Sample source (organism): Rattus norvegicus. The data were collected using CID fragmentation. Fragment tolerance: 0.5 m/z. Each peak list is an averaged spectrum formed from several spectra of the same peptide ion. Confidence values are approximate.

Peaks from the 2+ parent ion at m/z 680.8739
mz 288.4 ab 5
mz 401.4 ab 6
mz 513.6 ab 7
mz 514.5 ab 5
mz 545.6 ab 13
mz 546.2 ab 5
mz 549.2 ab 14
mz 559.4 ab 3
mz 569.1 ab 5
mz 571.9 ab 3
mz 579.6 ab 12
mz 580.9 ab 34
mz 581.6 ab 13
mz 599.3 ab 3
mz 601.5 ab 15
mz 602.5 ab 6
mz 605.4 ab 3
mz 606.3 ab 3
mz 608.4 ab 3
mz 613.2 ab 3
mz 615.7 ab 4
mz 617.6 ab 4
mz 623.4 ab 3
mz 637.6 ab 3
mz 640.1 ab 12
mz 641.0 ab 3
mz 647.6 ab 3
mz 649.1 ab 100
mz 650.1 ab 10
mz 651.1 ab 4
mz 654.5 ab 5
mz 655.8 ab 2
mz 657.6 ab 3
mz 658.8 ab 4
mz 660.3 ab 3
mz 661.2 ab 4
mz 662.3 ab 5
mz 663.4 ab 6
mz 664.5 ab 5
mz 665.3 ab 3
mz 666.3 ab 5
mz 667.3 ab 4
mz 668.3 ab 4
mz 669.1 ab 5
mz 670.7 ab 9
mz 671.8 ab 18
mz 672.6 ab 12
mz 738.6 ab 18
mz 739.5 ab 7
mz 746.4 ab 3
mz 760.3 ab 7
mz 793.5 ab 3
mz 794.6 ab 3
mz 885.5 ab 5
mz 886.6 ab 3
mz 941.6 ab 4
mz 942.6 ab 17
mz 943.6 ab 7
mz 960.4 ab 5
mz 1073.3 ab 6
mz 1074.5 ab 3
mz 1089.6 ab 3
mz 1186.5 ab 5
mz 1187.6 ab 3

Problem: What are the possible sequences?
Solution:
- SLAM[Oxidation]GFHSLIIR | 0.99

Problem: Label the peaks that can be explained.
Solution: y10²⁺ at 580.9; precursor-H2O²⁺ at 671.8; y6 at 738.6; y8 at 942.6; y5 at 601.5; y9²⁺ at 545.6; y8 M+1 at 943.6; b7 at 760.3; y6 M+1 at 739.5; y5 M+1 at 602.5; y7 at 885.5; b9 at 960.4; y2 at 288.4; b6 at 623.4; b6-H2O at 605.4; y9 at 1089.6; y7 M+1 at 886.6